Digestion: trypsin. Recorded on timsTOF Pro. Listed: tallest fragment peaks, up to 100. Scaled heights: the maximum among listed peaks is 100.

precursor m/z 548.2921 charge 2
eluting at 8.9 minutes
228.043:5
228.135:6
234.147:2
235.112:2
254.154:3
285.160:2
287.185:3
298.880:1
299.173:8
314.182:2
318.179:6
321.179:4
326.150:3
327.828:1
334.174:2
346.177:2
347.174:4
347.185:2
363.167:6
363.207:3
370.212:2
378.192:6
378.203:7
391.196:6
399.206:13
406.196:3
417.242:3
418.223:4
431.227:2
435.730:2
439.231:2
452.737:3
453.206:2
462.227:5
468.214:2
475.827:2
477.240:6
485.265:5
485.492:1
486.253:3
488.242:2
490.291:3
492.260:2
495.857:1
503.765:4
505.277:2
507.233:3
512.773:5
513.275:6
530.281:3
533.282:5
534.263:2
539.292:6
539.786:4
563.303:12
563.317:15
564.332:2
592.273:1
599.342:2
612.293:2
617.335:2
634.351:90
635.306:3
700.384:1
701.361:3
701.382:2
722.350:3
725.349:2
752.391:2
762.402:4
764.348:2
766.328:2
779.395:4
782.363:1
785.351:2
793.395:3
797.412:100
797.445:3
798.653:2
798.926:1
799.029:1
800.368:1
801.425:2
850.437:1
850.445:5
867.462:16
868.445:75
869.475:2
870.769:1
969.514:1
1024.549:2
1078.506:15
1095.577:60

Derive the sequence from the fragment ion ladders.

The precursor at m/z 548.2921 with charge 2+ has a neutral mass of 1094.570 Da.

y series, C-terminal end first, starting from the mass of water plus a proton (19.018):
y2 234.147: +215.129 = a gap that could be K + S
y3 321.179: +87.032 = S
y4 378.203: +57.024 = G
y5 563.317: +185.114 = K(+57.02)
y6 634.351: +71.034 = A
y7 797.412: +163.061 = Y
y8 868.445: +71.033 = A
y(n) 1024.549: +156.104 = a gap that could be R, or G + V
Delta (MH+ - last y): 71.03 = A

The b series is read from the N-terminus and starts from a proton (1.007):
b(n) 228.135: +227.128 = a gap that could be A + R, or L/I + N, or Q + V
b(n) 299.173: +71.038 = A
b(n) 462.227: +163.054 = Y
b(n) 533.282: +71.055 = A

Result: A[156.104 Da]AYAK(+57.02)GS[215.129 Da], incomplete where a mass is shown.

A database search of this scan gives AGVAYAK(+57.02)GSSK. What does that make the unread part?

The gap of 156.104 is GV, calculated 156.090.
The gap of 215.129 is SK, calculated 215.127.
Its calculated mass is 1094.572 Da, and the precursor gives 1094.570.

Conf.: very likely, 90%
Fragment matches:
* 228.135 = b3
* 234.147 = y2
* 299.173 = b4
* 314.182 = internal-AK(+57.02)G
* 321.179 = y3
* 334.174 = internal-VAY
* 378.203 = y4
* 391.196 = internal-GVAY
* 399.206 = y7(2+)
* 462.227 = b5
* 503.765 = y10-18(2+)
* 505.277 = a6
* 512.773 = y10(2+)
* 513.275 = y10(2+) 13C
* 533.282 = b6
* 539.292 = p-18(2+)
* 539.786 = p-17(2+)
* 563.317 = y5
* 617.335 = y6-17
* 634.351 = y6
* 700.384 = b7-18
* 701.361 = b7-17
* 779.395 = y7-18
* 797.412 = y7
* 850.445 = y8-18
* 868.445 = y8
* 1024.549 = y10
* 1095.577 = p